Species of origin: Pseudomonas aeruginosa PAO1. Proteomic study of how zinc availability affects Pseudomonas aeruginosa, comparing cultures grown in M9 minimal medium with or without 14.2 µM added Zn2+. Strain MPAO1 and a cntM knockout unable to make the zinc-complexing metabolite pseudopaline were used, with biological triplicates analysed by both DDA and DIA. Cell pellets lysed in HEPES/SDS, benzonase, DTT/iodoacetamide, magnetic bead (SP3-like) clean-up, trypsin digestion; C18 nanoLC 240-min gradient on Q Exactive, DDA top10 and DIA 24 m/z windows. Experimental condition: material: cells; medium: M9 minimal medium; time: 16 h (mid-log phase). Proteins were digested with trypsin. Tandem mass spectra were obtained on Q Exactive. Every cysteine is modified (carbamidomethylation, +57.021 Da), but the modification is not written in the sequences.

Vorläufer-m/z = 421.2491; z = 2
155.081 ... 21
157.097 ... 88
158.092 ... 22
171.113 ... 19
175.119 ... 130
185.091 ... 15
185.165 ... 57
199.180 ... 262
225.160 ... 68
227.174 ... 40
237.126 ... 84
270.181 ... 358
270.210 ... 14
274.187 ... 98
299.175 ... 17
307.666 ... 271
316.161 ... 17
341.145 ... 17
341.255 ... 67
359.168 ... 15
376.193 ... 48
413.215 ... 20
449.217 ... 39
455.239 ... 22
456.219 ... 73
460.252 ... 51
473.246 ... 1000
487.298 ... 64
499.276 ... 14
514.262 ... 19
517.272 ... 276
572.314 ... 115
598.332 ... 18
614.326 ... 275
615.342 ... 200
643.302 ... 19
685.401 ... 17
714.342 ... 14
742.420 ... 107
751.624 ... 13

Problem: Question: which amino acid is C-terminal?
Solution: That is arginine (R).

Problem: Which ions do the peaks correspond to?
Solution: y(1) +R = 175.12, y(4) +SGG = 376.19, y(5) +P = 473.25, y(5)++ = 237.13, y(6) +V = 572.31, y(7) +L = 685.40, y(8) +G = 742.42, b(2) +VG = 157.10, b(3) +L = 270.18, y(1)-NH3 = 158.09, y(4)-NH3 = 359.17, y(5)-H2O = 455.24, y(5)-NH3 = 456.22, int. GL = 171.11, int. PS = 185.09

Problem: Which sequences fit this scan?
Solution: VGLVPSGGR (99%)

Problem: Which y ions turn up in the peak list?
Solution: y1, y4, y5, y6, y7 and y8.